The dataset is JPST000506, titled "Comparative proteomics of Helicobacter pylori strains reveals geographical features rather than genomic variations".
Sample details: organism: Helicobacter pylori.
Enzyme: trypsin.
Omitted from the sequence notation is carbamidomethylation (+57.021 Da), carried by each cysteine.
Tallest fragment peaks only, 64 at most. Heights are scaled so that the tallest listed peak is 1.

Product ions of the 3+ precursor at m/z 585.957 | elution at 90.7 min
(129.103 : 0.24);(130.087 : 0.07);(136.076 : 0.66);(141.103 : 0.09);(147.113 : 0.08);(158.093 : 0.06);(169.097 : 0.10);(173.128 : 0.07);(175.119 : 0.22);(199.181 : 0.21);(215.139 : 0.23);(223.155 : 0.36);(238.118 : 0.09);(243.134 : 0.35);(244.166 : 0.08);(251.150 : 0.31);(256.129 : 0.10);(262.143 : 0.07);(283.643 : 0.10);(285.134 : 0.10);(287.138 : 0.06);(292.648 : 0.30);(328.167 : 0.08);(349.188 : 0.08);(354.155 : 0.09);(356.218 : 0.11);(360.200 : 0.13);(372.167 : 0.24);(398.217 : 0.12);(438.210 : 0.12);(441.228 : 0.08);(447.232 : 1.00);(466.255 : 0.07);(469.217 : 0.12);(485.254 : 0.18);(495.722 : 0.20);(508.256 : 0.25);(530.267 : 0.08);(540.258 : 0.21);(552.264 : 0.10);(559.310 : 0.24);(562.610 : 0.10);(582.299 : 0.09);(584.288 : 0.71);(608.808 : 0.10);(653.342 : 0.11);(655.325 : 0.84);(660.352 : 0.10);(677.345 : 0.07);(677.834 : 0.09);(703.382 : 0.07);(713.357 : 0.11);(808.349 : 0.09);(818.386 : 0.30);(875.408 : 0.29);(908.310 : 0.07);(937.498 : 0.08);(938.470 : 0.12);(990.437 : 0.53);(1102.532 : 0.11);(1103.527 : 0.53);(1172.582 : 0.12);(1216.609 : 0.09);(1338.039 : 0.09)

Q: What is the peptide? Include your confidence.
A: APSFHIIN[Deamidated]GYAHSNAR (confidence 99%)

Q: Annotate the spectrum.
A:
136.076 → immonium Y
141.103 → a2
158.093 → y1-NH3
169.097 → b2
175.119 → y1
223.155 → HI-CO internal
238.118 → b3-H2O
251.150 → HI internal
256.129 → b3
283.643 → y5-H2O++
285.134 → FH internal
292.648 → y5++
328.167 → y6++
354.155 → SFH-H2O internal
360.200 → y3
372.167 → SFH internal
398.217 → FHI internal
438.210 → y8++
441.228 → b8++
447.232 → y4
469.217 → PSFH internal
485.254 → SFHI internal
495.722 → y9++
540.258 → b5
552.264 → y10++
582.299 → PSFHI internal
584.288 → y5
608.808 → y11++
653.342 → b6
655.325 → y6
677.345 → y12++
818.386 → y7
875.408 → y8
938.470 → b9
990.437 → y9
1103.527 → y10
1172.582 → b11
1216.609 → y11